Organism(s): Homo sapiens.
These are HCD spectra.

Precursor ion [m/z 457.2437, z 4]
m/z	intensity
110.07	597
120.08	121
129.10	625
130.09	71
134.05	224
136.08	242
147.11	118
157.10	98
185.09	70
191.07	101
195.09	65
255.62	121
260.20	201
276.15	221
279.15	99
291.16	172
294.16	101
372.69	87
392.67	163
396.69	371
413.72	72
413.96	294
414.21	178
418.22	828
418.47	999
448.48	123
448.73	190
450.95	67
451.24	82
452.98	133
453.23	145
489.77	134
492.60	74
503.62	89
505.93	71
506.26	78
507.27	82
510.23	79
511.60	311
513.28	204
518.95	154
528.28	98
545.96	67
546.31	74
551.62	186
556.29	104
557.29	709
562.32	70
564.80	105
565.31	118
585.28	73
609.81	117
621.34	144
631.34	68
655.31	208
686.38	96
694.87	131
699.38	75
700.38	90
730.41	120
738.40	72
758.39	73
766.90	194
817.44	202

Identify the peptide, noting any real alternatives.
GVHGSFLARPSRKNQGD
Confidence in the match: 99%

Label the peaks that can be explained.
110.07 (H immonium) | 120.08 (F immonium) | 129.10 (a2) | 134.05 (y1) | 157.10 (b2) | 191.07 (y2) | 276.15 (b3-H2O) | 294.16 (b3) | 418.22 (y15^4) | 418.47 (y15^4 13C) | 452.98 (parent-NH3^4) | 453.23 (parent-NH3^4 13C) | 492.60 (y13^3) | 511.60 (y14^3) | 545.96 (b15^3) | 556.29 (y10-NH3^2) | 557.29 (y15^3) | 564.80 (y10^2) | 585.28 (b6) | 621.34 (y11^2) | 694.87 (y12^2) | 758.39 (y14-NH3^2) | 766.90 (y14^2)